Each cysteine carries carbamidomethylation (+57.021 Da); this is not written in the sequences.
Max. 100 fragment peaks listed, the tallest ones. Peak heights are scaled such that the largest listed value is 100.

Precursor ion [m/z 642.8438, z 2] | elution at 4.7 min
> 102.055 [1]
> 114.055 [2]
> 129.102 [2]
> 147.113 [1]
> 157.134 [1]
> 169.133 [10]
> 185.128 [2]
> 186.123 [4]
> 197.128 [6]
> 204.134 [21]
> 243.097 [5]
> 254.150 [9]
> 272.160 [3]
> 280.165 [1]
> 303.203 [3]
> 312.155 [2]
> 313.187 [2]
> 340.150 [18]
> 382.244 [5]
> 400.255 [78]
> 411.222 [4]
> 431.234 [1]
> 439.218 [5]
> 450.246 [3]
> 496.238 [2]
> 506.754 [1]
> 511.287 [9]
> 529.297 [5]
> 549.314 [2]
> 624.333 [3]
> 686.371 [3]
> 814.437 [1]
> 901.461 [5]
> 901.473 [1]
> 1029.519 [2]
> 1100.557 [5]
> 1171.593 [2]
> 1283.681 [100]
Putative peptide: LAAQSQHVGFAR
Posterior probability: 90%
Modified residues: none; Theoretical neutral mass: 1283.6735 Da; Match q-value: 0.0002; Precursor neutral mass: 1283.673 Da; Stretches of unproven order: G9-R12
What each peak is: 450.246 [y_4], 549.314 [y_5], 686.371 [y_6], 814.437 [y_7], 901.461 [y_8], 1029.519 [y_9], 1100.557 [y_10], 1171.593 [y_11], 185.128 [b_2], 506.754 [y_9-NH3++], 157.134 [a_2]

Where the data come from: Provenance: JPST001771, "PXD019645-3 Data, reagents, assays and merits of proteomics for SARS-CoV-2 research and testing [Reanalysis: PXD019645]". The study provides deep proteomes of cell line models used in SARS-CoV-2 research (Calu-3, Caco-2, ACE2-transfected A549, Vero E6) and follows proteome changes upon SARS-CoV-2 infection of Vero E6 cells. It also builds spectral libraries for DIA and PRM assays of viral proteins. Sample conditions: material: cells. Digestion of the proteins employed trypsin. Measured on Orbitrap Fusion Lumos.